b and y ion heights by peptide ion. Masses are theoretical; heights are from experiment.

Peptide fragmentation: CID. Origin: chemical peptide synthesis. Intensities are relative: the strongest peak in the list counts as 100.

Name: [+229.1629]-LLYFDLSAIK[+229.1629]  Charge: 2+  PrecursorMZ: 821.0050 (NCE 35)
    (343.254,31) = b1
    (376.276,36) = y1
    (456.338,36) = b2
    (489.360,21) = y2
    (511.808,1) = y7^2
    (560.397,21) = y3
    (593.339,1) = y8^2
    (619.402,31) = b3
    (647.429,25) = y4
    (760.513,97) = y5
    (766.470,44) = b4
    (875.540,25) = y6
    (881.497,100) = b5
    (994.581,19) = b6
    (1022.608,31) = y7
    (1081.613,16) = b7
    (1152.650,17) = b8
    (1185.672,34) = y8
    (1265.734,16) = b9
    (1298.756,21) = y9

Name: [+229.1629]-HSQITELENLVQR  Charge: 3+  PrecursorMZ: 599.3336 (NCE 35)
    (175.119,3) = y1
    (227.634,3) = b2^2
    (291.664,8) = b3^2
    (303.178,17) = y2
    (315.190,3) = y5^2
    (348.206,22) = b4^2
    (367.229,3) = b1
    (379.711,2) = y6^2
    (398.729,6) = b5^2
    (402.246,40) = y3
    (436.253,4) = y7^2
    (454.261,24) = b2
    (463.251,69) = b6^2
    (500.775,2) = y8^2
    (515.330,16) = y4
    (519.793,44) = b7^2
    (551.299,12) = y9^2
    (582.320,15) = b3
    (584.314,62) = b8^2
    (607.841,3) = y10^2
    (629.373,37) = y5
    (641.335,42) = b9^2
    (671.870,1) = y11^2
    (695.404,12) = b4
    (697.878,100) = b10^2
    (715.386,2) = y12^2
    (747.412,39) = b11^2
    (758.416,31) = y6
    (796.451,4) = b5
    (811.441,42) = b12^2
    (871.500,23) = y7
    (925.494,7) = b6
    (1000.542,8) = y8
    (1038.578,5) = b7
    (1101.590,4) = y9

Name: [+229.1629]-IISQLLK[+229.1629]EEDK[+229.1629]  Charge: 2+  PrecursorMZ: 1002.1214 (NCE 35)
    (343.254,23) = b1
    (376.276,81) = y1
    (456.338,22) = b2
    (491.303,17) = y2
    (543.370,12) = b3
    (553.827,4) = y5^2
    (610.369,4) = y6^2
    (620.345,20) = y3
    (627.931,7) = b7^2
    (666.911,4) = y7^2
    (671.429,30) = b4
    (692.452,10) = b8^2
    (730.940,17) = y8^2
    (749.388,32) = y4
    (756.974,16) = b9^2
    (774.456,11) = y9^2
    (784.513,40) = b5
    (814.487,98) = b10^2
    (830.998,24) = y10^2
    (897.597,28) = b6
    (1106.646,42) = y5
    (1219.730,37) = y6
    (1254.855,32) = b7
    (1332.814,22) = y7
    (1383.898,25) = b8
    (1460.872,7) = y8
    (1512.940,21) = b9
    (1547.905,32) = y9
    (1627.967,100) = b10
    (1660.989,24) = y10

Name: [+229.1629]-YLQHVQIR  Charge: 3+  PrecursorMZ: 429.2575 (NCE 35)
    (175.119,8) = y1
    (258.169,2) = y4^2
    (288.203,7) = y2
    (326.698,33) = y5^2
    (386.221,87) = b4^2
    (393.234,12) = b1
    (416.262,88) = y3
    (435.755,7) = b5^2
    (447.269,2) = y7^2
    (499.785,13) = b6^2
    (506.318,27) = b2
    (515.330,100) = y4
    (556.327,8) = b7^2
    (634.376,94) = b3
    (652.389,32) = y5
    (771.435,8) = b4
    (780.448,1) = y6

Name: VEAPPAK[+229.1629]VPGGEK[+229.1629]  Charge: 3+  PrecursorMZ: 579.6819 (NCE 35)
    (229.118,4) = b2
    (300.155,4) = b3
    (358.711,30) = y5^2
    (376.276,11) = y1
    (397.208,9) = b4
    (408.245,2) = y6^2
    (461.782,12) = b7^2
    (494.261,4) = b5
    (505.318,9) = y2
    (511.316,100) = b8^2
    (559.842,14) = b9^2
    (562.340,11) = y3
    (565.298,18) = b6
    (586.874,2) = y7^2
    (616.864,4) = b11^2
    (619.361,7) = y4
    (670.919,16) = y9^2
    (681.385,2) = b12^2
    (716.414,64) = y5
    (719.445,25) = y10^2
    (754.964,18) = y11^2
    (815.482,4) = y6
    (1021.624,9) = b8

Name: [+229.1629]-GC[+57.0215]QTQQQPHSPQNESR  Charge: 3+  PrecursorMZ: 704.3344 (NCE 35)
    (262.151,28) = y2
    (287.192,2) = b1
    (317.151,1) = y5^2
    (391.194,2) = y3
    (447.222,8) = b2
    (477.723,8) = y8^2
    (505.237,7) = y4
    (526.249,53) = y9^2
    (575.281,24) = b3
    (590.279,2) = y10^2
    (647.812,57) = b9^2
    (654.308,5) = y11^2
    (676.329,27) = b4
    (691.328,43) = b10^2
    (730.348,98) = y6
    (739.854,1) = b11^2
    (768.861,2) = y13^2
    (803.883,6) = b12^2
    (804.387,45) = b5
    (817.380,71) = y7
    (860.905,8) = b13^2
    (912.906,1) = y15^2
    (925.426,76) = b14^2
    (932.446,30) = b6
    (954.439,18) = y8
    (968.942,7) = b15^2
    (1051.492,100) = y9
    (1060.504,86) = b7
    (1179.550,6) = y10
    (1294.616,3) = b9
    (1307.609,2) = y11
    (1381.648,4) = b10

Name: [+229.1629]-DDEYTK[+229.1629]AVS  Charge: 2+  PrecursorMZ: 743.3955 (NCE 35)
    (345.197,8) = b1
    (460.224,24) = b2
    (589.267,9) = b3
    (605.821,30) = b6^2
    (633.413,4) = y4
    (641.340,91) = b7^2
    (690.874,100) = b8^2
    (752.330,2) = b4
    (853.378,3) = b5
    (897.524,9) = y6
    (1026.567,16) = y7
    (1141.594,7) = y8

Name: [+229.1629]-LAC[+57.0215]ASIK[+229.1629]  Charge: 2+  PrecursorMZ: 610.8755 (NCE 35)
    (343.254,46) = b1
    (376.276,48) = y1
    (414.291,36) = b2
    (489.360,19) = y2
    (574.322,32) = b3
    (576.392,39) = y3
    (645.359,22) = b4
    (647.429,33) = y4
    (732.391,31) = b5
    (807.460,59) = y5
    (845.475,21) = b6
    (878.497,100) = y6

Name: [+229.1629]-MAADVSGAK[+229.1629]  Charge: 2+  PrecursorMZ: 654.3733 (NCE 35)
    (361.211,17) = b1
    (376.276,13) = y1
    (432.248,21) = b2
    (447.313,7) = y2
    (503.285,13) = b3
    (504.334,21) = y3
    (591.366,35) = y4
    (618.312,100) = b4
    (690.435,79) = y5
    (717.380,19) = b5
    (804.412,12) = b6
    (805.462,22) = y6
    (861.434,6) = b7
    (876.499,20) = y7
    (932.471,10) = b8
    (947.536,34) = y8

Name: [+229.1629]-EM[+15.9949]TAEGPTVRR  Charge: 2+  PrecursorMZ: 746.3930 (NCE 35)
    (567.290,29) = y10^2
    (659.337,14) = b10^2
    (685.410,100) = y6
    (807.376,71) = b5
    (1317.667,43) = b10